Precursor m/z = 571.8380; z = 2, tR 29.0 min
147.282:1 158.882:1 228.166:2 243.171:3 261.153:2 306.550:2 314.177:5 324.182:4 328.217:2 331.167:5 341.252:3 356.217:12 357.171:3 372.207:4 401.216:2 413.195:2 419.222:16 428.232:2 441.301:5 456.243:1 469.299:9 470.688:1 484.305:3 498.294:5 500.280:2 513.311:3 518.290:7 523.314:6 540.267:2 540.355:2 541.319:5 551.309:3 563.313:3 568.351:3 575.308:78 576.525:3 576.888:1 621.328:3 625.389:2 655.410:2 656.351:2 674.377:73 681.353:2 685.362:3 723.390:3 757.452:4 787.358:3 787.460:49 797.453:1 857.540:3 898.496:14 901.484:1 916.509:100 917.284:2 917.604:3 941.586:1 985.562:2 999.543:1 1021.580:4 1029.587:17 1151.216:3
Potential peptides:
1. ILELVGVASNK: very strong
Modifications: none
Chemical formula: C51H91N13O16
Matched intensity: 76%
Bonds covered: 8 of 10
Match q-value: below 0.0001
Source protein: Serine hydroxymethyltransferase (PDIGIT_LOCUS7655, A0A9W4XJU3)
Precursor neutral mass: 1141.661 Da
Residues the ladder does not order: A8-S9, N10-K11
Fragment ions:
y_2	261.153
a_3	328.217
b_3	356.217
y_4-H2O	401.216
y_4	419.222
a_4	441.301
b_4	469.299
y_5-H2O	500.280
y_5	518.290
y_6	575.308
b_6	625.389
y_7	674.377
y_8	787.460
y_9-H2O	898.496
y_9	916.509
y_10	1029.587

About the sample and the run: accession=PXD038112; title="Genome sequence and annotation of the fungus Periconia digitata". The sample is from Periconia digitata. The sample: strain: Y3 (CNCM I-4278); material: mycelium. Peptides were produced with trypsin as the protease. MS used: timsTOF Pro.